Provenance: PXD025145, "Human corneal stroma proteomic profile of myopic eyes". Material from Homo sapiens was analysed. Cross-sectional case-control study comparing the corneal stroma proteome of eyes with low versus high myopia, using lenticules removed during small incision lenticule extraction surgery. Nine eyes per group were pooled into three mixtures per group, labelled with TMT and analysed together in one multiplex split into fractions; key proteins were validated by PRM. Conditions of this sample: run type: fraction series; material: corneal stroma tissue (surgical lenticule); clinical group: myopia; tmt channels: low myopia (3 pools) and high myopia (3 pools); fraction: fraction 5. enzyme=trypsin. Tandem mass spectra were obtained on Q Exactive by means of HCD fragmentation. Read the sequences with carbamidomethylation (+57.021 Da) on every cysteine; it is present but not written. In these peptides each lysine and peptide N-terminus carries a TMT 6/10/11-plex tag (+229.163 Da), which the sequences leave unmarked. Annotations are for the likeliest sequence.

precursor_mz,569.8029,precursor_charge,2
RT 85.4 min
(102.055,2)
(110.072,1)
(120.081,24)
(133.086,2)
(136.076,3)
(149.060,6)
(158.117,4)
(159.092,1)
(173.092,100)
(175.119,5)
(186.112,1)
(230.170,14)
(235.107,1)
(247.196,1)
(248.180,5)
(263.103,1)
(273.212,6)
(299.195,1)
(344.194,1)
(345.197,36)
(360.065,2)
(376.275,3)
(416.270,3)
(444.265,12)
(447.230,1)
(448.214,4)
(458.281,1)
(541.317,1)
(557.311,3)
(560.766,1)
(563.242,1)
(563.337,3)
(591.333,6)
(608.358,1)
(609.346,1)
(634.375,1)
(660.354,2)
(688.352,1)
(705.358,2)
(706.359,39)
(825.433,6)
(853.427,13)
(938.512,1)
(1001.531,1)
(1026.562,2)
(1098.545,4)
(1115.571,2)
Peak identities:
imm. F	120.08
y2	173.09
tag ion	230.17
FD-28 internal	235.11
FD internal	263.10
b1	345.20
a2	416.27
b2	444.27
a3	563.34
b3	591.33
b4-18	688.35
b4	706.36
a5	825.43
b5	853.43
Match: DVFDFIPG
Assignment confidence: high
Theoretical neutral mass: 1137.5909 Da
Precursor error: +0.3 ppm
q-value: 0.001
Protein: Collagen alpha-1(VI) chain (COL6A1, P12109)
Location: 758-765
Measured neutral mass: 1137.591 Da
Specificity: one end was not made by the enzyme